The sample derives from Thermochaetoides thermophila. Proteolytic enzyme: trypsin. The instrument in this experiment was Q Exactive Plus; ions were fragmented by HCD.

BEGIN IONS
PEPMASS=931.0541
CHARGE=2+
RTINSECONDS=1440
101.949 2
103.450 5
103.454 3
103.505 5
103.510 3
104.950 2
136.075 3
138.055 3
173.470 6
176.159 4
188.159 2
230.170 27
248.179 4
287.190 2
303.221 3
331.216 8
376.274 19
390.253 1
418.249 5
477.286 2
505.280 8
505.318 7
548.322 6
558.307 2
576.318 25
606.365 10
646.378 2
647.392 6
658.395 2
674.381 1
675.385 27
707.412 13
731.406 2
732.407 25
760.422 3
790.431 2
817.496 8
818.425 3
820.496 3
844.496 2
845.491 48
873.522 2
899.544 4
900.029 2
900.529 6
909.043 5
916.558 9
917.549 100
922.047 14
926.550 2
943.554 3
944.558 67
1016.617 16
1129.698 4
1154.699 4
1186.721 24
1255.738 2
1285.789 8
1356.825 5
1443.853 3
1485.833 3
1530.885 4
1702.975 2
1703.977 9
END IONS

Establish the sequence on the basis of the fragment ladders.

The 2+ precursor at m/z 931.0541 corresponds to a neutral mass of 1860.094 Da.

y ions: C-terminus first, starting mass water plus a proton (19.018):
y1 376.274: +357.256 = K(+229.16)
y2 505.318: +129.044 = E
y3 606.365: +101.047 = T
y4 707.412: +101.047 = T
y5 820.496: +113.084 = L/I
y6 917.549: +97.053 = P
y7 1016.617: +99.068 = V
y8 1129.698: +113.081 = L/I
y9 1186.721: +57.023 = G
y10 1285.789: +99.068 = V
y11 1356.825: +71.036 = A
y12 1443.853: +87.028 = S
y13 1530.885: +87.032 = S
MH+ exceeds the last y ion by 330.22, corresponding to T with the terminal +229.16

b ladder, starting at 1.007 for a proton, read from the N-terminus:
b1 331.216: +330.209 = T with the terminal +229.16
b2 418.249: +87.033 = S
b3 505.280: +87.031 = S
b4 576.318: +71.038 = A
b5 675.385: +99.067 = V
b6 732.407: +57.022 = G
b7 845.491: +113.084 = L/I
b8 944.558: +99.067 = V
b10 1154.699: +210.141 = a gap consistent with L/I + P
b11 1255.738: +101.039 = T
b13 1485.833: +230.095 = a gap consistent with E + T, or M + V
Subtracting water and the last b ion from MH+: 357.26 = K(+229.16)

The matching sequence is (+229.16)-TSSAVGLVPLTTEK(+229.16), which has a calculated mass of 1860.097 Da. These steps cannot tell L from I.

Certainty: 99%
What each peak is: 376.274 y1, 505.318 y2, 606.365 y3, 707.412 y4, 820.496 y5, 917.549 y6, 1016.617 y7, 1129.698 y8, 1186.721 y9, 1285.789 y10, 1356.825 y11, 1443.853 y12, 1530.885 y13, 331.216 b1, 418.249 b2, 505.280 b3, 576.318 b4, 675.385 b5, 732.407 b6, 845.491 b7, 944.558 b8, 1154.699 b10, 1255.738 b11, 1485.833 b13, 899.544 y6-H2O, 900.529 y6-NH3, 558.307 b4-H2O, 926.550 b8-H2O, 303.221 a1, 390.253 a2, 477.286 a3, 548.322 a4, 647.392 a5, 817.496 a7, 916.558 a8, 922.047 prec-H2O^2, 230.170 intact tag